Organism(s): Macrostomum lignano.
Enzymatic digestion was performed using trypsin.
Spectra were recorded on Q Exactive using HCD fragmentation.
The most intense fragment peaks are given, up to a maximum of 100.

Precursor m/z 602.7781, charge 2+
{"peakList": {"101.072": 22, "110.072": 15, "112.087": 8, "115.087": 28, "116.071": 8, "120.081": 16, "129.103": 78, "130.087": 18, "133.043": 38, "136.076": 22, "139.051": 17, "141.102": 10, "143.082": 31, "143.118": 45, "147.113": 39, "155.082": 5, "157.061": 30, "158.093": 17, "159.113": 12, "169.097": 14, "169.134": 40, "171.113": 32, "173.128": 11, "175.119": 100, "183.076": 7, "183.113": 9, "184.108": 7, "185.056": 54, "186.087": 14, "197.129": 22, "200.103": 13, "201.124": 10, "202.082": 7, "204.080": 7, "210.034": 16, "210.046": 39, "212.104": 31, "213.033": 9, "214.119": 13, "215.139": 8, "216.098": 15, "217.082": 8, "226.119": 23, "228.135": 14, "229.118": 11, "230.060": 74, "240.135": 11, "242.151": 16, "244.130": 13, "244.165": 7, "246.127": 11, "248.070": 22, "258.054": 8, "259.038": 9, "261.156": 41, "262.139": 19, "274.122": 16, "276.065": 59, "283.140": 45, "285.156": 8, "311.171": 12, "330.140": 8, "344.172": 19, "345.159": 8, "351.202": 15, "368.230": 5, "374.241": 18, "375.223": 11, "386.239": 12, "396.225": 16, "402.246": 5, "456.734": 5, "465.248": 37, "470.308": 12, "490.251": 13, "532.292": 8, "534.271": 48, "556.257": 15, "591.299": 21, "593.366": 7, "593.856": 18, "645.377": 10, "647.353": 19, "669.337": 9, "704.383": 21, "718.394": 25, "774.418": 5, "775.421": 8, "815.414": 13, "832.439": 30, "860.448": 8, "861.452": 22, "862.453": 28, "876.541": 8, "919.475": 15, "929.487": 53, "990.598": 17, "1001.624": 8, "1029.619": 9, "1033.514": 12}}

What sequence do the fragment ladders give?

The uncharged mass of the precursor at m/z 602.7781 (2+) is 1203.542 Da.

y ladder, starting at 19.018 for water plus a proton, read from the C-terminus:
y1 147.113: +128.095 = K
y2 261.156: +114.043 = N
y3 374.241: +113.085 = L/I
y4 534.271: +160.030 = C(+57.02)
y5 647.353: +113.082 = L/I
y6 718.394: +71.041 = A
y7 832.439: +114.045 = N
y8 929.487: +97.048 = P
Step from the final y ion to the whole peptide (MH+): 275.06 = a gap (could be C(+57.02) + D, in either order)

These singly charged ions give only part of the sequence: <275.06>PNALC[Carbamidomethyl]LNK. L = Leu or Ile.

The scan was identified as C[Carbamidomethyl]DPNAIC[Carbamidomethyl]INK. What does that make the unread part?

275.06 Da is C[Carbamidomethyl]D, whose residues add up to 275.058.
Peptide mass: 1203.538 Da (calculated).

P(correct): 0.99
Labelled peaks: 147.113 is y1; 261.156 is y2; 374.241 is y3; 534.271 is y4; 647.353 is y5; 718.394 is y6; 832.439 is y7; 929.487 is y8; 465.248 is y8^2+; 276.065 is b2; 129.103 is y1-H2O; 130.087 is y1-NH3; 244.130 is y2-NH3; 815.414 is y7-NH3; 456.734 is y8-NH3^2+; 258.054 is b2-H2O; 133.043 is a1; 248.070 is a2; 283.140 is int PNA; 345.159 is int AIC[Carbamidomethyl]; 396.225 is int PNAI; 556.257 is int PNAIC[Carbamidomethyl]; 669.337 is int PNAIC[Carbamidomethyl]I
Further peaks fit a co-eluting peptide: VANSQITDIDK (2+), giving 171.113 is b2; 262.139 is y2; 285.156 is b3; 375.223 is y3; 490.251 is y4; 591.299 is y5; 704.383 is y6; 919.475 is y8; 1033.514 is y9